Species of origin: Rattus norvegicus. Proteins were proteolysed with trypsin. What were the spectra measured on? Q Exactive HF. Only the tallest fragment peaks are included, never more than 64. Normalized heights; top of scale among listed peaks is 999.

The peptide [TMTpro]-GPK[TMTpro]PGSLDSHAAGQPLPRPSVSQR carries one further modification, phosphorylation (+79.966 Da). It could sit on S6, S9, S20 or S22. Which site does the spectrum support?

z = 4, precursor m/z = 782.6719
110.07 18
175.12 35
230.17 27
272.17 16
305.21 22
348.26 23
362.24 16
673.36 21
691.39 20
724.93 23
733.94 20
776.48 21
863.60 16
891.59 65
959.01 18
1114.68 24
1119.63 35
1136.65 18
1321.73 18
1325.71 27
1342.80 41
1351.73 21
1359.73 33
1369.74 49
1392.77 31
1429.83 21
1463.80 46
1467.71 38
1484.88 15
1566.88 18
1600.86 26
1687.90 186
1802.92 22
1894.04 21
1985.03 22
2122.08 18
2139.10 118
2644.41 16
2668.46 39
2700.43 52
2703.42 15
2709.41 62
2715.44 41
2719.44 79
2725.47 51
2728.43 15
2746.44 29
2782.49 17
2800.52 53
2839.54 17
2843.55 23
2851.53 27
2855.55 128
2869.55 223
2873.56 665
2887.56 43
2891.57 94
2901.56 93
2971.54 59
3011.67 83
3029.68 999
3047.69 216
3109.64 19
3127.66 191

The answer is S6, corresponding to [TMTpro]-GPK[TMTpro]PGS[Phospho]LDSHAAGQPLPRPSVSQR. Localization to S6 is in line with y16 at 1687.90 and y17 at 1802.92; localization to S9 is not. Placement on S6 fits y13 at 1392.77, y14 at 1463.80 and y16 at 1687.90; placement on S20 does not. Modification at S6 explains b21^2 at 1369.74, y14 at 1463.80 and y16 at 1687.90; modification at S22 does not.

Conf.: confident
Annotation: 175.12: y1; 673.36: y6; 1136.65: y10; 1321.73: y12; 1392.77: y13; 1463.80: y14; 1600.86: y15; 1687.90: y16; 1802.92: y17; 362.24: b1; 891.59: b3; 1369.74: b21^2; 1119.63: y10-NH3; 1985.03: y19-H3PO4; 2139.10: y21-H3PO4; 2668.46: y23-H3PO4; 1114.68: b6-H3PO4; 1342.80: b8-H3PO4; 1429.83: b9-H3PO4; 1566.88: b10-H3PO4; 1894.04: b14-H3PO4; 863.60: a3; 3127.66: prec; 110.07: immonium H; 305.21: whole tag